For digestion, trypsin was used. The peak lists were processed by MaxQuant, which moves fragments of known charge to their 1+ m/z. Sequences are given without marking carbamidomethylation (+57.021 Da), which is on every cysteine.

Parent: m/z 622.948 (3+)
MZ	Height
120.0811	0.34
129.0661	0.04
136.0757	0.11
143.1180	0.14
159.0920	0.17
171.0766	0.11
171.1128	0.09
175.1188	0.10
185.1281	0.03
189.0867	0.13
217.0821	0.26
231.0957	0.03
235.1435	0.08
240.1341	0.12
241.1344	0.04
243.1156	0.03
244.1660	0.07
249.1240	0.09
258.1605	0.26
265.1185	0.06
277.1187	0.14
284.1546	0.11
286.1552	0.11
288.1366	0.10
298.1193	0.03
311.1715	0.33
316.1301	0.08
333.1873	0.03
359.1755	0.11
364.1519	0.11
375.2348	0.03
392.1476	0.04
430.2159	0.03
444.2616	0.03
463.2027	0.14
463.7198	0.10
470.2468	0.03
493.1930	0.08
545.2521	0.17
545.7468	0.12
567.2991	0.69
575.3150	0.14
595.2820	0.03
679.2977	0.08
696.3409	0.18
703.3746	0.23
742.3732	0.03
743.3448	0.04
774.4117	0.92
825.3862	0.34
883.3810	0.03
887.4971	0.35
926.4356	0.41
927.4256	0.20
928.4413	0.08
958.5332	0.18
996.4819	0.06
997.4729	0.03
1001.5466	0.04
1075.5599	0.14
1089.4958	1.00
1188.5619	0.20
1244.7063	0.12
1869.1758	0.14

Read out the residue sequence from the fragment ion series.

Precursor m/z = 622.948, charge = 3+, neutral mass = 1865.822 Da.

From the C-terminus, the y series, with water plus one proton (19.018) as its origin:
y1 175.1188: +156.1010 = R
y3 333.1873: +158.0685 = a gap consistent with A + S, or G + T
y4 470.2468: +137.0595 = H
y5 567.2991: +97.0523 = P
y6 696.3409: +129.0418 = E
y7 825.3862: +129.0453 = E
y8 926.4356: +101.0494 = T
y9 1089.4958: +163.0602 = Y
y10 1188.5619: +99.0661 = V
Step from the last y ion to MH+: 678.27 = an unresolved gap

The b ions, taken from the N-terminus, build up from a proton (1.007):
b2 217.0821: +216.0748 = a gap consistent with D + T, or E + S
b3 364.1519: +147.0698 = F
b4 493.1930: +129.0411 = E

Between the cleavages of b 493.1930 and y 1188.5619, by the precursor mass: 186.08 = W

That gives <gap 216.0748>FEWVYTEEPH<gap 158.0685>R; these steps do not settle the rest.

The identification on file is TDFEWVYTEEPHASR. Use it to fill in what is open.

- TD: calculated 216.075, observed 216.0748
- AS: calculated 158.069, observed 158.0685
The whole peptide comes to 1865.822 Da, against 1865.822 measured.

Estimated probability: 99%
Annotated peaks: 175.1188 (y1); 333.1873 (y3); 470.2468 (y4); 567.2991 (y5); 284.1546 (y5^2); 696.3409 (y6); 825.3862 (y7); 926.4356 (y8); 463.7198 (y8^2); 1089.4958 (y9); 545.2521 (y9^2); 1188.5619 (y10); 217.0821 (b2); 364.1519 (b3); 493.1930 (b4); 743.3448 (y12-18^2); 189.0867 (a2); 231.0957 (int(TE)); 249.1240 (int(FE-28)); 258.1605 (int(WV-28)); 265.1185 (int(YT)); 277.1187 (int(FE)); 286.1552 (int(WV)); 288.1366 (int(EW-28)); 298.1193 (int(EW-18)); 316.1301 (int(EW)); 392.1476 (int(DFE)); 120.0811 (imm(F)); 136.0757 (imm(Y)); 159.0920 (imm(W))